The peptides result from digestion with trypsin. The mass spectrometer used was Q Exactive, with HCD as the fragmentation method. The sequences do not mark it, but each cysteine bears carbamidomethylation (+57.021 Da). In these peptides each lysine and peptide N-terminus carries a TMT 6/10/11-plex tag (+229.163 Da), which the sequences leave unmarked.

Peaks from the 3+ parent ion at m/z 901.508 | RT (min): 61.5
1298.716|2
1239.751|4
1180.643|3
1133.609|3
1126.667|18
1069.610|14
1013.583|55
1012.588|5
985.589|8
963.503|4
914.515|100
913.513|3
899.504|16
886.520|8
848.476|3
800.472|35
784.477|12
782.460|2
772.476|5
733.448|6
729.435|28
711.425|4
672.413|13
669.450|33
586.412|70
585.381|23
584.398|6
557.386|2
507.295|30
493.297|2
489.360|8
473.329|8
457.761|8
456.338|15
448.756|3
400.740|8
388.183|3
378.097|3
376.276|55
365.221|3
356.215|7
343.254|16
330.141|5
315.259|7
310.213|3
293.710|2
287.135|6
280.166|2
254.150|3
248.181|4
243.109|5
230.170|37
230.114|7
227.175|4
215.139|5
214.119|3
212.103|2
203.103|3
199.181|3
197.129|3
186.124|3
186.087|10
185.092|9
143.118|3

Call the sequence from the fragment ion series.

Precursor m/z 901.508 at 3+ works out to 2701.502 Da neutral mass.

Take water plus a proton (19.018) as the start and read the y series from the C-terminus:
y1 376.276: +357.258 = K(+229.16)
y2 489.360: +113.084 = L/I
y3 586.412: +97.052 = P
y4 733.448: +147.036 = M(+15.99)
y5 848.476: +115.028 = D
y6 963.503: +115.027 = D
y8 1133.609: +170.106 = maybe A + V, or G + L/I; order not shown
The gap from the last y ion to the whole peptide (MH+) is 1568.90, which corresponds to a gap of unknown composition

From a start of one proton (1.007), the b ions read from the N-terminal end:
b1 343.254: +342.247 = L/I with the terminal +229.16
b2 456.338: +113.084 = L/I
b3 585.381: +129.043 = E
b4 672.413: +87.032 = S
b5 729.435: +57.022 = G
b6 800.472: +71.037 = A
b7 914.515: +114.043 = N
b8 1013.583: +99.068 = V
b9 1126.667: +113.084 = L/I
b10 1239.751: +113.084 = L/I

b 1239.751 plus y 1133.609 differs from the neutral mass plus two protons by 330.16 = a gap of unknown composition

Putting the steps together: LLESGANVLL(330.16 Da)(170.106 Da)DDM[+15.9949]PLK. This is not a full sequence. L is written for L/I.

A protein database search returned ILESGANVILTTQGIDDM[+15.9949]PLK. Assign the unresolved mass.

330.16 Da is TTQ, whose residues add up to 330.154.
170.106 Da is GI, whose residues add up to 170.106.
Total: 2701.498 Da calculated, 2701.502 Da from the precursor.

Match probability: 0.99
Peak assignments: 185.092 -> int TT-H2O, 186.087 -> int AN, 186.124 -> int NV-CO, 197.129 -> int LT-H2O, 199.181 -> int IL-CO, 203.103 -> int TT, 212.103 -> int TQ-H2O, 214.119 -> int NV, 215.139 -> int LT, 227.175 -> int IL, 230.114 -> int TQ, 230.170 -> intact tag, 243.109 -> int GAN, 287.135 -> int TQG, 293.710 -> y3^2, 315.259 -> a1, 330.141 -> int SGAN, 343.254 -> b1, 376.276 -> y1, 378.097 -> int DDM[+15.9949], 388.183 -> int TTQG, 456.338 -> b2, 489.360 -> y2, 557.386 -> a3, 585.381 -> b3, 586.412 -> y3, 669.450 -> y4-CH4SO, 672.413 -> b4, 711.425 -> b5-H2O, 729.435 -> b5, 733.448 -> y4, 772.476 -> a6, 782.460 -> b6-H2O, 784.477 -> y5-CH4SO, 800.472 -> b6, 848.476 -> y5, 886.520 -> a7, 899.504 -> y6-CH4SO, 914.515 -> b7, 963.503 -> y6, 985.589 -> a8, 1012.588 -> y7-CH4SO, 1013.583 -> b8, 1069.610 -> y8-CH4SO, 1126.667 -> b9, 1133.609 -> y8, 1180.643 -> y20^2, 1239.751 -> b10, 1298.716 -> y10-CH4SO